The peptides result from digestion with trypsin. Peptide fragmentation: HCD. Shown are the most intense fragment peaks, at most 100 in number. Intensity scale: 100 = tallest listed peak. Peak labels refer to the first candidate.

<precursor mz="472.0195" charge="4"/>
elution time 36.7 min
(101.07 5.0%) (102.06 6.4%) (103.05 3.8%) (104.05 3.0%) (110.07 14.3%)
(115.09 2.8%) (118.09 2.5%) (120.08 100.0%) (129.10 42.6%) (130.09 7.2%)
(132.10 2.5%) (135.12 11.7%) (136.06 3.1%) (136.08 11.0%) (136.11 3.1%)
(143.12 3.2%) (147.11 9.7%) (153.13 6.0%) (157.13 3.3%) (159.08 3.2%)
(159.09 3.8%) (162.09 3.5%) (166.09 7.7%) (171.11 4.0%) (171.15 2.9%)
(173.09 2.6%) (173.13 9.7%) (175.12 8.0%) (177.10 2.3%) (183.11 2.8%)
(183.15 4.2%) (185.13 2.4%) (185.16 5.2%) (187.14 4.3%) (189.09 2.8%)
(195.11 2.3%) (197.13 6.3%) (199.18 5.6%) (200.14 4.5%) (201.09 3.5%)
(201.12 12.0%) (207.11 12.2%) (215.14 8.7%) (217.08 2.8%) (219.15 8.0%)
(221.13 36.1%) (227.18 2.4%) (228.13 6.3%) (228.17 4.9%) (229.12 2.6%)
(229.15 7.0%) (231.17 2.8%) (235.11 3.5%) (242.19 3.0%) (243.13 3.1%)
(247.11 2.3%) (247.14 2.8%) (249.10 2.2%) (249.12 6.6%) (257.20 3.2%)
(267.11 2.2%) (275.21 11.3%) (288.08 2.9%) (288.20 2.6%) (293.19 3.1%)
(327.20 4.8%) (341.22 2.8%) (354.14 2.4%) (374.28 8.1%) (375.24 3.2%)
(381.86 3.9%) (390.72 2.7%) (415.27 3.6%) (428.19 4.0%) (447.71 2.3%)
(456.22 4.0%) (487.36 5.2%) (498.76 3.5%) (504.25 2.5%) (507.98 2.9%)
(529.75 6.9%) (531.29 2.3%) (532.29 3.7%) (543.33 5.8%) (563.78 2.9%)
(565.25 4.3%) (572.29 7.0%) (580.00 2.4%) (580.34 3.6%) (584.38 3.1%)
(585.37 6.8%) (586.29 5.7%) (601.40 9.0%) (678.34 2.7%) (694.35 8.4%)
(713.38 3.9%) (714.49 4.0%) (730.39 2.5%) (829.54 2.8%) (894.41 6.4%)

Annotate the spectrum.
101.07 -> Imm-Q; 102.06 -> Imm-E; 110.07 -> Imm-H; 120.08 -> Imm-F; 129.10 -> y1-H2O; 130.09 -> y1-NH3; 147.11 -> y1; 207.11 -> a2; 235.11 -> b2; 257.20 -> y2-H2O; 275.21 -> y2; 327.20 -> int(NLV); 341.22 -> int(ILN); 354.14 -> int(SEH); 374.28 -> y3; 456.22 -> b8-H2O²⁺; 487.36 -> y4; 507.98 -> y13³⁺; 529.75 -> b9²⁺; 580.00 -> y15³⁺; 580.34 -> y15³⁺ M+1; 584.38 -> y5-NH3; 586.29 -> b10²⁺; 601.40 -> y5; 714.49 -> y6

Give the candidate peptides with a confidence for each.
FSEHQTKAEILNLVKK [very high]

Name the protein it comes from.
Collagen alpha-3(VI) chain (Col6a3, E9PWQ3), residues 889 to 904.

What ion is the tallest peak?
The annotation at m/z 120.08 is Imm-F, which stands for the immonium ion of phenylalanine.